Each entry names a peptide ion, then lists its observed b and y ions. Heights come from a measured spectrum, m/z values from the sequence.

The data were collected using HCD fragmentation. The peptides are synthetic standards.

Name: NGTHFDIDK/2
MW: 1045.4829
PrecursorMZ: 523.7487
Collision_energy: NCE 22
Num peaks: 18
147.113 58 y1
172.072 24 b2
262.140 30 y2
273.119 28 b3
375.224 75 y3
387.693 29 y6^2
410.178 30 b4
438.217 55 y7^2
466.727 75 y8^2
490.251 15 y4
557.247 12 b5
637.319 48 y5
672.274 63 b6
774.378 100 y6
785.358 25 b7
875.426 13 y7
900.385 71 b8
932.447 7 y8

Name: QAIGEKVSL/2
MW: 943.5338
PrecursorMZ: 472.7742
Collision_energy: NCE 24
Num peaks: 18
132.102 21 y1
200.103 29 b2
219.134 48 y2
313.187 16 b3
316.684 2 y6^2
318.202 3 y3
370.208 5 b4
373.226 28 y7^2
407.227 12 b8^2
408.745 2 y8^2
446.297 26 y4
575.340 12 y5
627.346 2 b6
632.361 100 y6
726.414 7 b7
745.445 48 y7
813.446 3 b8
816.483 9 y8

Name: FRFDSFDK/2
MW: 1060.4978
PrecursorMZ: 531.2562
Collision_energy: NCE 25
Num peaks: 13
147.113 50 y1
262.140 31 y2
304.177 6 b2
409.208 4 y3
457.722 1 y7^2
458.203 5 b7^2
496.240 45 y4
566.272 58 b4
611.267 1 y5
653.304 13 b5
758.336 13 y6
800.373 35 b6
915.400 100 b7

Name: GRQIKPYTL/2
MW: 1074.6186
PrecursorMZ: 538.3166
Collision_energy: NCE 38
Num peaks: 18
132.102 8 y1
214.130 14 b2
233.150 20 y2
292.187 1 b5^2
340.714 26 b6^2
342.188 21 b3
396.213 2 y3
422.245 11 b7^2
431.755 1 y7^2
455.272 39 b4
472.769 4 b8^2
493.266 6 y4
583.367 100 b5
621.361 2 y5
680.420 3 b6
843.484 10 b7
862.503 1 y7
944.531 1 b8